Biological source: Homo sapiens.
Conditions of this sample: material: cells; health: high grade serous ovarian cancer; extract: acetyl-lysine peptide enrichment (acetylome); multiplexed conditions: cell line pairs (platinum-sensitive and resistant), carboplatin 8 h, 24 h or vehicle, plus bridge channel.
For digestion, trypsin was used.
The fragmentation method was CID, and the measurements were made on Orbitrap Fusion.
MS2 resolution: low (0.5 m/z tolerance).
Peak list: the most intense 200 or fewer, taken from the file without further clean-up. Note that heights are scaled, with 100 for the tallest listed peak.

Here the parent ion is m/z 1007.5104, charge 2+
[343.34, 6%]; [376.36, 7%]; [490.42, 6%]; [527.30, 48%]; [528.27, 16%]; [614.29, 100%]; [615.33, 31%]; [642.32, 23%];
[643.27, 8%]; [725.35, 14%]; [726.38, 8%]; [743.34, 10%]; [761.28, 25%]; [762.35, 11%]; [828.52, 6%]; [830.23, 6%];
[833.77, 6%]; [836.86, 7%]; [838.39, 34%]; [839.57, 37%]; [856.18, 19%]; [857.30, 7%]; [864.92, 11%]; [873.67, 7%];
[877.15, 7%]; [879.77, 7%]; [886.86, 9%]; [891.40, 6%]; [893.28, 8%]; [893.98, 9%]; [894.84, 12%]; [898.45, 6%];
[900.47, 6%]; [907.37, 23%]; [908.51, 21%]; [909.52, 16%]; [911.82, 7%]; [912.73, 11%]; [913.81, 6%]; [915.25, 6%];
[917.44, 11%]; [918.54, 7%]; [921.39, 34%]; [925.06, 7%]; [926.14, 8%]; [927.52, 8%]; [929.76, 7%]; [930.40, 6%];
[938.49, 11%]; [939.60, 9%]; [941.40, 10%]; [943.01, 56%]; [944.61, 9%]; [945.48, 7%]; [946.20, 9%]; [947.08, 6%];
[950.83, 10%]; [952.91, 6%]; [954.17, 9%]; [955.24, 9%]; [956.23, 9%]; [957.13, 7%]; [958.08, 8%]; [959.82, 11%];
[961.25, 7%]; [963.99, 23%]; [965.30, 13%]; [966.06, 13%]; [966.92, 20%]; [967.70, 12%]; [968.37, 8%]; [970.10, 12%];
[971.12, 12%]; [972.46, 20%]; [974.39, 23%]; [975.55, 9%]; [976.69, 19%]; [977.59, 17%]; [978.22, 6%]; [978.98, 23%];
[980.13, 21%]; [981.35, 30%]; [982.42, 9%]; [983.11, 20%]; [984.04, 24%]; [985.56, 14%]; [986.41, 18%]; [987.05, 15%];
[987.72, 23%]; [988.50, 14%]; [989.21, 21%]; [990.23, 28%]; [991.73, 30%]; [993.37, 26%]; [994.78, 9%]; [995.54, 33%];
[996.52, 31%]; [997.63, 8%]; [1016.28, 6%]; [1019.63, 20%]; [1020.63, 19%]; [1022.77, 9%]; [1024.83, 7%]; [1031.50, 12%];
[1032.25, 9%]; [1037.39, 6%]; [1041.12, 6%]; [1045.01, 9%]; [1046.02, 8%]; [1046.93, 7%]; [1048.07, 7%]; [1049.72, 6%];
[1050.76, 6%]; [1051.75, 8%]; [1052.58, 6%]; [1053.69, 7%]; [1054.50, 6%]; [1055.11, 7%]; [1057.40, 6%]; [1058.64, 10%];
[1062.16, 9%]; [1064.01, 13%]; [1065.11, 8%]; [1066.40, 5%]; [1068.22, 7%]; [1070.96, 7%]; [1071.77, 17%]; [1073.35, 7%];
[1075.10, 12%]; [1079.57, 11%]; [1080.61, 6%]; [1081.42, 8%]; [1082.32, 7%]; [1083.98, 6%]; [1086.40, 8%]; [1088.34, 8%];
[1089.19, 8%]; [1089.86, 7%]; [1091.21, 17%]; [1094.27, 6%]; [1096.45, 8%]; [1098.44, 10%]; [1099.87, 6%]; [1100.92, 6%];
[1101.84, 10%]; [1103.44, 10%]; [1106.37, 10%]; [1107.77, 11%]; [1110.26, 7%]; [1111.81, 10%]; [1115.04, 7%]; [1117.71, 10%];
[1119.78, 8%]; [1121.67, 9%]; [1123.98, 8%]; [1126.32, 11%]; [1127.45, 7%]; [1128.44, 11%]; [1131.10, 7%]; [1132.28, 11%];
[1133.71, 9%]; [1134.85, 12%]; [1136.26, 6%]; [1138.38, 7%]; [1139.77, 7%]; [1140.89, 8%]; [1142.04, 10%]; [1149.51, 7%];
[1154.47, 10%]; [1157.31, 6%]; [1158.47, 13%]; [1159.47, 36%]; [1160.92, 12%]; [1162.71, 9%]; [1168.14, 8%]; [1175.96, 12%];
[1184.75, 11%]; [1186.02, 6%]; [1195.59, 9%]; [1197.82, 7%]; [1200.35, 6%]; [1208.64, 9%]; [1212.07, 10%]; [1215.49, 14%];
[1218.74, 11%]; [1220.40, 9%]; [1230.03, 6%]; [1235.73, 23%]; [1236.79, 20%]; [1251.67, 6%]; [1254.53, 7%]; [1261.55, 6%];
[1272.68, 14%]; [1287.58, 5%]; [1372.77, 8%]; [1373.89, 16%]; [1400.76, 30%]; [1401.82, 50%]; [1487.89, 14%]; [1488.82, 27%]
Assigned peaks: [(343.34, "y3"), (527.30, "y5"), (614.29, "y6"), (908.51, "y8"), (995.54, "y9"), (1158.47, "y10"), (921.39, "y16²⁺"), (642.32, "b5"), (743.34, "b6"), (1400.76, "b11"), (891.40, "y8-NH3"), (725.35, "b6-H2O"), (838.39, "b7-H2O"), (828.52, "a7"), (528.27, "y5 iso1"), (615.33, "y6 iso1"), (643.27, "b5 iso1")]
Likeliest peptide: (ac)-MIGQK(ac)TLYSFFSPSPAR
Probability: 99%
PTMs: acetylation on the N-terminus and acetylation on K5 | Elemental formula: C93H140N22O26S | Calculated mass: 2013.0030 Da | Matched intensity: 17% | Source protein: Uracil-DNA glycosylase (UNG, P13051) | Residues: 1-17 | Neutral mass: 2013.006 Da